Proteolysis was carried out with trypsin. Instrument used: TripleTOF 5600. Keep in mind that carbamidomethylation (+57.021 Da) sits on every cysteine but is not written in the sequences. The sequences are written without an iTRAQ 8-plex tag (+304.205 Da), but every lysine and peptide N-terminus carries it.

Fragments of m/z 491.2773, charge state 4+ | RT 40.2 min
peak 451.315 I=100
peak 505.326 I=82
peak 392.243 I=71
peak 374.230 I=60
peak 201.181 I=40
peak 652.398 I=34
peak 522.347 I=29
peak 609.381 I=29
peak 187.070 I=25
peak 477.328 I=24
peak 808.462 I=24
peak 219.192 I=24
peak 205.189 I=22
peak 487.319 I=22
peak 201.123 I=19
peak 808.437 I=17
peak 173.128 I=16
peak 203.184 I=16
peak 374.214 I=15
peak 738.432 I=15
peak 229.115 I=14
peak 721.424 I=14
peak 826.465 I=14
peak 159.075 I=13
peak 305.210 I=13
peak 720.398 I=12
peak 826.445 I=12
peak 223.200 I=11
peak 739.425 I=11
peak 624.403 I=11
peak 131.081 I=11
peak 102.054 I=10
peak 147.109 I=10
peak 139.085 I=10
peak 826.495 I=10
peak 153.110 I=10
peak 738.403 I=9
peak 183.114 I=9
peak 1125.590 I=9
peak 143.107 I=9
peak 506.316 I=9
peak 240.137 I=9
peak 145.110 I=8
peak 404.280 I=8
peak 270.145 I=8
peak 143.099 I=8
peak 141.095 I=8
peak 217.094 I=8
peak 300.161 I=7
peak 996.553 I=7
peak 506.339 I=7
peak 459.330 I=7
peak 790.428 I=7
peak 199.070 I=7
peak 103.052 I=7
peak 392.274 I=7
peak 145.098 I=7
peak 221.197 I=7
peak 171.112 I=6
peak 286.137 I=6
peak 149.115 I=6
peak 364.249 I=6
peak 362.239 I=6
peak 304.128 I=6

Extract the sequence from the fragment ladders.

With a charge of 4+, the precursor at m/z 491.2773 amounts to 1961.080 Da as a neutral molecule.

Series: y; read from: C-terminus; start: water plus a proton (19.018):
y1 451.315: +432.297 = K(+304.21)
y2 522.347: +71.032 = A
y3 609.381: +87.034 = S
y4 738.432: +129.051 = E
From the final y ion to the full peptide (MH+): 1223.66 = residues not identified by this step

b ladder, starting at 1.007 for a proton, read from the N-terminus:
b1 392.243: +391.236 = S with the terminal +304.21
b2 505.326: +113.083 = L/I
b3 652.398: +147.072 = F
b4 739.425: +87.027 = S
b5 826.465: +87.040 = S
b7 996.553: +170.088 = a gap, perhaps A + V, or G + L/I
b8 1125.590: +129.037 = E

From b 1125.590, y 738.432 and the neutral mass: 99.07 = V

That gives SLFSS(170.088 Da)EVESAK; these steps do not settle the rest. Mass does not tell L from I, so L stands for either.

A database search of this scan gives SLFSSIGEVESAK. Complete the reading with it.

IG weighs 170.106, for the gap of 170.088.
Whole peptide: calculated 1961.093 Da, measured 1961.080.

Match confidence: 99%
Marked peaks: 102.054 imm. E, 131.081 int(SA-CO), 159.075 int(SA), 171.112 int(IG), 173.128 int(SI-CO), 187.070 int(GE), 201.123 int(SI), 229.115 int(EV), 286.137 int(GEV), 305.210 whole tag, 364.249 a1, 392.243 b1, 451.315 y1, 477.328 a2, 487.319 b2-H2O, 505.326 b2, 522.347 y2, 609.381 y3, 624.403 a3, 652.398 b3, 720.398 y11-H2O++, 721.424 b4-H2O, 738.432 y4, 739.425 b4, 808.462 b5-H2O, 826.465 b5, 996.553 b7, 1125.590 b8